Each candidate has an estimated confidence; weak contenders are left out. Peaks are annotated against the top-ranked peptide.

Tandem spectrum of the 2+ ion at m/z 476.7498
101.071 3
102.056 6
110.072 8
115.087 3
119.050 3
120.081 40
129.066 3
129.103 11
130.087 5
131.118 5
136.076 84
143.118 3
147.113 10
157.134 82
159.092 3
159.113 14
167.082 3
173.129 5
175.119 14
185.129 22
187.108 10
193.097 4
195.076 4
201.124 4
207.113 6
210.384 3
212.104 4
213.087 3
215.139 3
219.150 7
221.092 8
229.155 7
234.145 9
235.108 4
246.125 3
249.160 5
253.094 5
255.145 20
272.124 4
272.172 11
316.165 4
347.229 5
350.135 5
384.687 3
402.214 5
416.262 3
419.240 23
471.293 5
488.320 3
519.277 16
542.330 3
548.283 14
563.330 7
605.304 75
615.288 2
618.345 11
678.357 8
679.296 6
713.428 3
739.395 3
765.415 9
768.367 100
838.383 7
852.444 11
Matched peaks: 175.119 y(1), 272.172 y(2), 419.240 y(3), 548.283 y(4), 605.304 y(5), 768.367 y(6), 384.687 y(6)²⁺, 185.129 b(2), 255.145 y(2)-NH3, 402.214 y(3)-NH3, 157.134 a(2), 193.097 internal-YG-CO, 221.092 internal-YG, 350.135 internal-YGE, 102.056 Imm-E, 120.081 Imm-F, 136.076 Imm-Y
Putative peptide: ALYGEFPR
Posterior probability: 99%
Mods: none | Calculated monoisotopic mass: 951.4814 Da | Precursor error: +3.8 ppm | Matched intensity: 66% | Cleavages seen: 6 of 7 | Measured neutral mass: 951.485 Da

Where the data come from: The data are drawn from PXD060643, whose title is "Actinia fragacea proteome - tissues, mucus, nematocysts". Species: Actinia fragacea. Sample conditions: extract: SDT buffer protein extract, trypsin digest. The protease here was trypsin. Fragmentation was carried out by HCD, with Q Exactive HF as the instrument.